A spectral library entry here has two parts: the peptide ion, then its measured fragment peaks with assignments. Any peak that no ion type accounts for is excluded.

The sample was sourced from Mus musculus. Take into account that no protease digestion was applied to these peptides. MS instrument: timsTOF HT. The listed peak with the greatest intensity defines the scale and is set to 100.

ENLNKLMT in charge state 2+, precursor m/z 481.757
<peaks>
694.391,100 [b6-H2O]
712.399,67 [b6]
487.273,46 [int NKLM]
606.331,40 [y5]
695.380,38 [b6-NH3]
492.288,36 [y4]
453.213,34 [b4-H2O]
581.305,25 [b5-H2O]
701.403,18 [y6-H2O]
251.104,18 [y2]
582.290,17 [b5-NH3]
599.315,16 [b5]
244.092,16 [b2]
356.228,14 [int LNK]
469.312,14 [int LNKL]
719.410,11 [y6]
339.164,11 [b3-H2O]
825.425,10 [b7-H2O]
843.440,9 [b7]
228.134,7 [int NL]
</peaks>
Match confidence: probable

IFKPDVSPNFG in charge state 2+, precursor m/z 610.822
<peaks>
787.432,100 [b7]
960.477,85 [y9]
399.186,67 [int PDVS]
417.174,62 [y4-NH3]
602.305,55 [parent-NH3^2]
998.534,48 [b9]
442.748,40 [b8^2]
337.148,37 [y3]
434.203,37 [y4]
601.334,30 [b5]
601.804,20 [parent-H2O^2]
521.236,18 [y5]
769.429,18 [b7-H2O]
815.357,18 [y8-NH3]
359.168,17 [int PNF]
</peaks>
Match confidence: secure

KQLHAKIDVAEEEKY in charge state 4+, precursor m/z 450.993
<peaks>
697.307,100 [y5]
310.175,82 [y2]
517.313,82 [b9^2]
459.264,81 [b8-NH3^2]
550.251,66 [y4-H2O]
293.148,48 [y2-NH3]
428.251,48 [int AKID]
240.132,42 [b2-NH3]
568.268,41 [y4]
768.339,38 [y6]
245.646,38 [b4-NH3^2]
578.344,38 [b5]
439.222,36 [y3]
312.186,35 [b8^3]
467.775,35 [b8^2]
679.288,26 [y5-H2O]
490.275,23 [b4-NH3]
</peaks>
Match confidence: secure